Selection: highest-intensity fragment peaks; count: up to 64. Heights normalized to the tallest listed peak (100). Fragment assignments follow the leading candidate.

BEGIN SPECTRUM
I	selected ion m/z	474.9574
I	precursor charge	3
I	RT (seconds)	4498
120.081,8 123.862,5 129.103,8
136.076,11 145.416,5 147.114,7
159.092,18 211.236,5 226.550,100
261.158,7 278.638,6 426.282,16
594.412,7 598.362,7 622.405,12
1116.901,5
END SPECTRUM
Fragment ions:
ion	m/z
y1 +K	147.11
y3 +GG	261.16
b4	426.28
b6 +PV	622.41
y1-18	129.10
y6-17	598.36
a6	594.41
imm. W	159.09
Top hit: RLGVPVWQLLGGK
Certainty: probable
PTMs: none; Precursor error: -0.2 ppm; Matched intensity: 36%; Bonds covered: 4 of 12; Source protein: Mandelate racemase/muconate lactonizing enzyme C-terminal domain-containing protein (FOMPIDRAFT_156081, S8EAV9); Position in protein: 99-111; Measured neutral mass: 1421.850 Da; Order taken from the database: R1-V4, P5-V6, W7-L10

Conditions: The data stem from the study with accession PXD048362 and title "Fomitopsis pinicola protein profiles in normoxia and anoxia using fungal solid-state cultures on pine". Sampled organism(s): Fomitopsis pinicola. Proteolysis: trypsin. Mass spectrometer: Orbitrap Exploris 480.